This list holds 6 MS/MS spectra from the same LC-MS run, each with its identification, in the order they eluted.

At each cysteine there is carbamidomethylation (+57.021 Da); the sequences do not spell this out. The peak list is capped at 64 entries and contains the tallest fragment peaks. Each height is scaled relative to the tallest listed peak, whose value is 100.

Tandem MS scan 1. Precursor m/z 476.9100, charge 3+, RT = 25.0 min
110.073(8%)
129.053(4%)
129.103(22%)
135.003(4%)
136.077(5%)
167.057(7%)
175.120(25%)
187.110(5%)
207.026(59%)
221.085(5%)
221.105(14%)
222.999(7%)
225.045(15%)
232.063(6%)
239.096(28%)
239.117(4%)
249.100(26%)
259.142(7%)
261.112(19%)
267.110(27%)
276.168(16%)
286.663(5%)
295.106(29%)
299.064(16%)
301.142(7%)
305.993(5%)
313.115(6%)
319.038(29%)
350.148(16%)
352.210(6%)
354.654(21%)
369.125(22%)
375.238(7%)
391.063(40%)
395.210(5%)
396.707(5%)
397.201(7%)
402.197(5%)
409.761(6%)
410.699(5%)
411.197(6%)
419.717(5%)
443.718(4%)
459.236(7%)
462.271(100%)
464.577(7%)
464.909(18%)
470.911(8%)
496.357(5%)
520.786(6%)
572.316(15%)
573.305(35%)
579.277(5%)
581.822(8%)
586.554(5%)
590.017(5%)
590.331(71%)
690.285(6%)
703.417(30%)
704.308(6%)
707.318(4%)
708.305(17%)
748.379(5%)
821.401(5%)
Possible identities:
1. EHTKDN[Deamidated]LQSVTR | probable
Modified residues: deamidation on N6
Theoretical neutral mass: 1427.7005 Da
Matched intensity: 49%
Neutral mass: 1427.708 Da
Fragment annotation:
110.073(8%) (imm(H))
129.053(4%) (?)
129.103(22%) (?)
135.003(4%) (?)
136.077(5%) (?)
167.057(7%) (?)
175.120(25%) (y1)
187.110(5%) (int SV)
207.026(59%) (?)
221.085(5%) (?)
221.105(14%) (?)
222.999(7%) (?)
225.045(15%) (?)
232.063(6%) (?)
239.096(28%) (?)
239.117(4%) (a2)
249.100(26%) (b2-H2O)
259.142(7%) (y2-NH3)
261.112(19%) (?)
267.110(27%) (b2)
276.168(16%) (y2)
286.663(5%) (y5-H2O 2+)
295.106(29%) (?)
299.064(16%) (?)
301.142(7%) (?)
305.993(5%) (?)
313.115(6%) (?)
319.038(29%) (?)
350.148(16%) (b3-H2O)
352.210(6%) (y6 2+)
354.654(21%) (b6-H2O 2+)
369.125(22%) (?)
375.238(7%) (y3)
391.063(40%) (?)
395.210(5%) (?)
396.707(5%) (?)
397.201(7%) (?)
402.197(5%) (?)
409.761(6%) (?)
410.699(5%) (?)
411.197(6%) (b7-H2O 2+)
419.717(5%) (?)
443.718(4%) (?)
459.236(7%) (?)
462.271(100%) (y4)
464.577(7%) (?)
464.909(18%) (?)
470.911(8%) (prec-H2O 3+)
496.357(5%) (?)
520.786(6%) (?)
572.316(15%) (y5-H2O)
573.305(35%) (y5-NH3)
579.277(5%) (?)
581.822(8%) (?)
586.554(5%) (?)
590.017(5%) (?)
590.331(71%) (y5)
690.285(6%) (?)
703.417(30%) (y6)
704.308(6%) (?)
707.318(4%) (?)
708.305(17%) (b6-H2O)
748.379(5%) (?)
821.401(5%) (?)

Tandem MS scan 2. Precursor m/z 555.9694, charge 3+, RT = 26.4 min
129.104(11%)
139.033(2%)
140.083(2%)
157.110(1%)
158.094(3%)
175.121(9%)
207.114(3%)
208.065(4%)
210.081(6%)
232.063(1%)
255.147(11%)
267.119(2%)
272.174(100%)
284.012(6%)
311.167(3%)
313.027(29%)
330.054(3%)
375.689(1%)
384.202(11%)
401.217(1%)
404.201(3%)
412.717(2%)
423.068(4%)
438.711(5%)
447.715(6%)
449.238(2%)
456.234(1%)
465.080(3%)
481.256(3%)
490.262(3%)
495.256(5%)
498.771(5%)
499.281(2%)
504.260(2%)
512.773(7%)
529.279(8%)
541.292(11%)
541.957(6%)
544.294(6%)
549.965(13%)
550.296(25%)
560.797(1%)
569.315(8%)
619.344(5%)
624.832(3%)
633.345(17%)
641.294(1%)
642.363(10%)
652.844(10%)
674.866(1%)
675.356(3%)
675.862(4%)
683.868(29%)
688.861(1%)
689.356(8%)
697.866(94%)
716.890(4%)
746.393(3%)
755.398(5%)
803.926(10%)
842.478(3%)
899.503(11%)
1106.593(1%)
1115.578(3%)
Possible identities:
1. RRTHSEGSLLQEPR | confident
Modified residues: none
Theoretical neutral mass: 1664.8707 Da
Matched intensity: 66%
Neutral mass: 1664.886 Da
Fragment annotation:
129.104(11%) (?)
139.033(2%) (?)
140.083(2%) (?)
157.110(1%) (b2 2+)
158.094(3%) (y1-NH3)
175.121(9%) (y1)
207.114(3%) (?)
208.065(4%) (?)
210.081(6%) (?)
232.063(1%) (?)
255.147(11%) (y2-NH3)
267.119(2%) (?)
272.174(100%) (y2)
284.012(6%) (?)
311.167(3%) (b5-NH3 2+)
313.027(29%) (?)
330.054(3%) (?)
375.689(1%) (b6-NH3 2+)
384.202(11%) (b6 2+)
401.217(1%) (y3)
404.201(3%) (b7-NH3 2+)
412.717(2%) (b7 2+)
423.068(4%) (?)
438.711(5%) (?)
447.715(6%) (b8-NH3 2+)
449.238(2%) (?)
456.234(1%) (b8 2+)
465.080(3%) (?)
481.256(3%) (?)
490.262(3%) (?)
495.256(5%) (?)
498.771(5%) (?)
499.281(2%) (?)
504.260(2%) (b9-NH3 2+)
512.773(7%) (b9 2+)
529.279(8%) (y4)
541.292(11%) (?)
541.957(6%) (?)
544.294(6%) (?)
549.965(13%) (prec-H2O 3+)
550.296(25%) (prec-NH3 3+)
560.797(1%) (b10-NH3 2+)
569.315(8%) (b10 2+)
619.344(5%) (?)
624.832(3%) (b11-NH3 2+)
633.345(17%) (b11 2+)
641.294(1%) (?)
642.363(10%) (y5)
652.844(10%) (?)
674.866(1%) (?)
675.356(3%) (?)
675.862(4%) (?)
683.868(29%) (?)
688.861(1%) (b12-H2O 2+)
689.356(8%) (b12-NH3 2+)
697.866(94%) (b12 2+)
716.890(4%) (?)
746.393(3%) (b13 2+)
755.398(5%) (y13 2+)
803.926(10%) (?)
842.478(3%) (y7)
899.503(11%) (y8)
1106.593(1%) (?)
1115.578(3%) (y10)

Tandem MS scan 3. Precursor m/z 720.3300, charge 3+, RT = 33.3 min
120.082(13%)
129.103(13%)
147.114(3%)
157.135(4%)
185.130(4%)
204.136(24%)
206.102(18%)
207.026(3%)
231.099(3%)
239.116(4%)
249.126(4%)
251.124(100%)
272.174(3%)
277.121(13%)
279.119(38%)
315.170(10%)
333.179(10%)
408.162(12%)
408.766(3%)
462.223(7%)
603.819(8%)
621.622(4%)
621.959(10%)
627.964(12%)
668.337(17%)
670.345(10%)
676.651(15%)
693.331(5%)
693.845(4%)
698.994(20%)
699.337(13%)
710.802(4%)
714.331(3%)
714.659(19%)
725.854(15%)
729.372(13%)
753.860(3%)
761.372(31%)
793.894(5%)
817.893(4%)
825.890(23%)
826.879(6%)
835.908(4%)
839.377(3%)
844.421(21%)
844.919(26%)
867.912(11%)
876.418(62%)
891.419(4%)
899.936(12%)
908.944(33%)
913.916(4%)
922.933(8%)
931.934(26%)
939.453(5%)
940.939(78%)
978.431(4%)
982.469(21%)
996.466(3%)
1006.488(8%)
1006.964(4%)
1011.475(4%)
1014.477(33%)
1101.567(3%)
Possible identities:
1. MFETEADEKREM[Oxidation]ALEEGK | confident
Modified residues: oxidation on M12
Theoretical neutral mass: 2157.9558 Da
Matched intensity: 80%
Neutral mass: 2157.968 Da
Fragment annotation:
120.082(13%) (imm(F))
129.103(13%) (y1-H2O)
147.114(3%) (y1)
157.135(4%) (int AL-CO)
185.130(4%) (int AL)
204.136(24%) (y2)
206.102(18%) (?)
207.026(3%) (?)
231.099(3%) (int ET)
239.116(4%) (?)
249.126(4%) (int FE-CO)
251.124(100%) (a2)
272.174(3%) (?)
277.121(13%) (int FE)
279.119(38%) (b2)
315.170(10%) (y3-H2O)
333.179(10%) (y3)
408.162(12%) (b3)
408.766(3%) (?)
462.223(7%) (y4)
603.819(8%) (y10 2+)
621.622(4%) (?)
621.959(10%) (?)
627.964(12%) (?)
668.337(17%) (y11 2+)
670.345(10%) (?)
676.651(15%) (y17 3+)
693.331(5%) (?)
693.845(4%) (?)
698.994(20%) (?)
699.337(13%) (?)
710.802(4%) (?)
714.331(3%) (prec-H2O 3+)
714.659(19%) (prec-NH3 3+)
725.854(15%) (y12 2+)
729.372(13%) (y13-CH4SO 2+)
753.860(3%) (?)
761.372(31%) (y13 2+)
793.894(5%) (y14-CH4SO 2+)
817.893(4%) (?)
825.890(23%) (y14 2+)
826.879(6%) (?)
835.908(4%) (?)
839.377(3%) (?)
844.421(21%) (y15-CH4SO 2+)
844.919(26%) (y15-CH4SO 2+ 13C)
867.912(11%) (y15-NH3 2+)
876.418(62%) (y15 2+)
891.419(4%) (?)
899.936(12%) (?)
908.944(33%) (y16-CH4SO 2+)
913.916(4%) (b15 2+)
922.933(8%) (?)
931.934(26%) (y16-H2O 2+)
939.453(5%) (?)
940.939(78%) (y16 2+)
978.431(4%) (b16 2+)
982.469(21%) (y17-CH4SO 2+)
996.466(3%) (?)
1006.488(8%) (?)
1006.964(4%) (?)
1011.475(4%) (?)
1014.477(33%) (y17 2+)
1101.567(3%) (?)

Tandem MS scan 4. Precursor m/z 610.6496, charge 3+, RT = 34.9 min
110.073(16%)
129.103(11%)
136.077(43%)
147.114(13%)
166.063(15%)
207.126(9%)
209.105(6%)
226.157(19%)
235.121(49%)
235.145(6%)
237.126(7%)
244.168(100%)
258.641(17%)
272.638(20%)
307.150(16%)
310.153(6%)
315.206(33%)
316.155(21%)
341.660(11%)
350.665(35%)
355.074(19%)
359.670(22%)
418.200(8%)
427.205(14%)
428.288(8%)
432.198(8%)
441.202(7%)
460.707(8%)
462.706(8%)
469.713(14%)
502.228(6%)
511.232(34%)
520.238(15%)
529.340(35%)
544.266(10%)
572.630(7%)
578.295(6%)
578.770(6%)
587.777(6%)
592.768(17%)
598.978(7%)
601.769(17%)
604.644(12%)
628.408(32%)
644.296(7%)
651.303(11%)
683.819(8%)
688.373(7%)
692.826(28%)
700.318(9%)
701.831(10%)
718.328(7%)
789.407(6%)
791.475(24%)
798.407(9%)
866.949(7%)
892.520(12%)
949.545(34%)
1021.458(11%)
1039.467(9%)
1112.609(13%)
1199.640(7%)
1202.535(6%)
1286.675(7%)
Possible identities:
1. PHATHSSYGTYVTLAPK | confident
Modified residues: none
Theoretical neutral mass: 1828.9108 Da
Matched intensity: 84%
Neutral mass: 1828.927 Da
Fragment annotation:
110.073(16%) (imm(H))
129.103(11%) (y1-H2O)
136.077(43%) (imm(Y))
147.114(13%) (y1)
166.063(15%) (?)
207.126(9%) (a2)
209.105(6%) (int HA)
226.157(19%) (y2-H2O)
235.121(49%) (b2)
235.145(6%) (?)
237.126(7%) (?)
244.168(100%) (y2)
258.641(17%) (?)
272.638(20%) (b5 2+)
307.150(16%) (b6-H2O 2+)
310.153(6%) (int HAT)
315.206(33%) (y3)
316.155(21%) (b6 2+)
341.660(11%) (?)
350.665(35%) (b7-H2O 2+)
355.074(19%) (?)
359.670(22%) (b7 2+)
418.200(8%) (?)
427.205(14%) (?)
428.288(8%) (y4)
432.198(8%) (b8-H2O 2+)
441.202(7%) (b8 2+)
460.707(8%) (b9-H2O 2+)
462.706(8%) (?)
469.713(14%) (b9 2+)
502.228(6%) (?)
511.232(34%) (b10-H2O 2+)
520.238(15%) (b10 2+)
529.340(35%) (y5)
544.266(10%) (b5)
572.630(7%) (?)
578.295(6%) (y16 3+)
578.770(6%) (?)
587.777(6%) (?)
592.768(17%) (b11-H2O 2+)
598.978(7%) (?)
601.769(17%) (b11 2+)
604.644(12%) (prec-H2O 3+)
628.408(32%) (y6)
644.296(7%) (?)
651.303(11%) (b12 2+)
683.819(8%) (?)
688.373(7%) (?)
692.826(28%) (b13-H2O 2+)
700.318(9%) (b7-H2O)
701.831(10%) (b13 2+)
718.328(7%) (b7)
789.407(6%) (y15-H2O 2+)
791.475(24%) (y7)
798.407(9%) (y15 2+)
866.949(7%) (y16 2+)
892.520(12%) (y8)
949.545(34%) (y9)
1021.458(11%) (b10-H2O)
1039.467(9%) (b10)
1112.609(13%) (y10)
1199.640(7%) (y11)
1202.535(6%) (b11)
1286.675(7%) (y12)

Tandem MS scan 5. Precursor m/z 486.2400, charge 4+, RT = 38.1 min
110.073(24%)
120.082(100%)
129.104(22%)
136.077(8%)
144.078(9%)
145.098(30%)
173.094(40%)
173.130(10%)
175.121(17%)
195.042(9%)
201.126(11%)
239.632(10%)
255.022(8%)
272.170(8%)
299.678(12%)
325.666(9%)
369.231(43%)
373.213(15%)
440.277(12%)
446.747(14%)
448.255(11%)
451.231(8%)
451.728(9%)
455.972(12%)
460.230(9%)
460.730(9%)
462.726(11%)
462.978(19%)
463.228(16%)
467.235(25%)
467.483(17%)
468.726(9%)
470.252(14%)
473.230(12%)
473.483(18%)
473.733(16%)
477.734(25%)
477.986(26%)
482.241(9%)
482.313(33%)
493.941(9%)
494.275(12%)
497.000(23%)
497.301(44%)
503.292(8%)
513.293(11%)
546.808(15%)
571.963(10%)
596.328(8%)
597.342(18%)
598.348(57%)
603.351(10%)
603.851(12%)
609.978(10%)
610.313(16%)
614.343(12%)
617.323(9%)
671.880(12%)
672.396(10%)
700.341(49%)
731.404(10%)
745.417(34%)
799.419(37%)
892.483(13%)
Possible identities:
1. NGGSM[Oxidation]HHLSLFFTGHRK | probable
Modified residues: oxidation on M5
Theoretical neutral mass: 1940.9428 Da
Matched intensity: 42%
Neutral mass: 1940.931 Da
Fragment annotation:
110.073(24%) (imm(H))
120.082(100%) (imm(F))
129.104(22%) (y1-H2O)
136.077(8%) (?)
144.078(9%) (a2)
145.098(30%) (?)
173.094(40%) (?)
173.130(10%) (?)
175.121(17%) (?)
195.042(9%) (?)
201.126(11%) (?)
239.632(10%) (?)
255.022(8%) (?)
272.170(8%) (?)
299.678(12%) (y5 2+)
325.666(9%) (?)
369.231(43%) (?)
373.213(15%) (y6 2+)
440.277(12%) (y3)
446.747(14%) (y7 2+)
448.255(11%) (y11 3+)
451.231(8%) (?)
451.728(9%) (?)
455.972(12%) (?)
460.230(9%) (?)
460.730(9%) (?)
462.726(11%) (?)
462.978(19%) (?)
463.228(16%) (?)
467.235(25%) (?)
467.483(17%) (?)
468.726(9%) (?)
470.252(14%) (?)
473.230(12%) (?)
473.483(18%) (?)
473.733(16%) (?)
477.734(25%) (?)
477.986(26%) (?)
482.241(9%) (?)
482.313(33%) (?)
493.941(9%) (y12 3+)
494.275(12%) (y12 3+ 13C)
497.000(23%) (?)
497.301(44%) (y4)
503.292(8%) (y8 2+)
513.293(11%) (?)
546.808(15%) (y9 2+)
571.963(10%) (y14 3+)
596.328(8%) (?)
597.342(18%) (?)
598.348(57%) (y5)
603.351(10%) (y10 2+)
603.851(12%) (y10 2+ 13C)
609.978(10%) (y16 3+)
610.313(16%) (y16 3+ 13C)
614.343(12%) (?)
617.323(9%) (?)
671.880(12%) (y11 2+)
672.396(10%) (?)
700.341(49%) (?)
731.404(10%) (y12-H2O 2+)
745.417(34%) (y6)
799.419(37%) (?)
892.483(13%) (y7)

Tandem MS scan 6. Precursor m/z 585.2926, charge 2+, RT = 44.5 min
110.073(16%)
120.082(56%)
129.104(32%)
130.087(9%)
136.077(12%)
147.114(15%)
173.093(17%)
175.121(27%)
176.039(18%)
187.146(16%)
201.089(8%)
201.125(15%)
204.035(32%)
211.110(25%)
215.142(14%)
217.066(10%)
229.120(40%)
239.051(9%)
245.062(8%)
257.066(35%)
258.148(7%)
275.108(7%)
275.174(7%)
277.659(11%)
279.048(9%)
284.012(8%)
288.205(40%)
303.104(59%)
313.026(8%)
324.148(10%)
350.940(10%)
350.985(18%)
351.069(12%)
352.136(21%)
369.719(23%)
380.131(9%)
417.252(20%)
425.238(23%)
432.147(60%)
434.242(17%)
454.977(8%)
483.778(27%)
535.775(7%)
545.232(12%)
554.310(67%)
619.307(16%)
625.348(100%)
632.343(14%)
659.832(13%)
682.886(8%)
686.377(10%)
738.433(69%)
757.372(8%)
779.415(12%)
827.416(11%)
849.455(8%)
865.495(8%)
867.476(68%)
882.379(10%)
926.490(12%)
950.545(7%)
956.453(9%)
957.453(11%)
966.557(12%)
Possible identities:
1. [Carbamyl]-CVELAHEIR | confident
Modified residues: carbamylation on the N-terminus
Theoretical neutral mass: 1168.5659 Da
Matched intensity: 45%
Neutral mass: 1168.571 Da
Fragment annotation:
110.073(16%) (imm(H))
120.082(56%) (?)
129.104(32%) (?)
130.087(9%) (?)
136.077(12%) (?)
147.114(15%) (?)
173.093(17%) (?)
175.121(27%) (y1)
176.039(18%) (?)
187.146(16%) (?)
201.089(8%) (?)
201.125(15%) (int VE-CO)
204.035(32%) (?)
211.110(25%) (int VE-H2O)
215.142(14%) (?)
217.066(10%) (?)
229.120(40%) (int VE)
239.051(9%) (?)
245.062(8%) (?)
257.066(35%) (?)
258.148(7%) (?)
275.108(7%) (?)
275.174(7%) (?)
277.659(11%) (y4 2+)
279.048(9%) (?)
284.012(8%) (?)
288.205(40%) (y2)
303.104(59%) (?)
313.026(8%) (?)
324.148(10%) (?)
350.940(10%) (?)
350.985(18%) (?)
351.069(12%) (?)
352.136(21%) (?)
369.719(23%) (y6 2+)
380.131(9%) (?)
417.252(20%) (y3)
425.238(23%) (y7-H2O 2+)
432.147(60%) (?)
434.242(17%) (y7 2+)
454.977(8%) (?)
483.778(27%) (y8 2+)
535.775(7%) (?)
545.232(12%) (?)
554.310(67%) (y4)
619.307(16%) (?)
625.348(100%) (y5)
632.343(14%) (?)
659.832(13%) (?)
682.886(8%) (?)
686.377(10%) (?)
738.433(69%) (y6)
757.372(8%) (?)
779.415(12%) (?)
827.416(11%) (?)
849.455(8%) (?)
865.495(8%) (?)
867.476(68%) (y7)
882.379(10%) (b7)
926.490(12%) (?)
950.545(7%) (?)
956.453(9%) (?)
957.453(11%) (?)
966.557(12%) (?)

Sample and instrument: The origin of the sample is Homo sapiens. Peptides were produced with trypsin as the protease. Fragmented using HCD.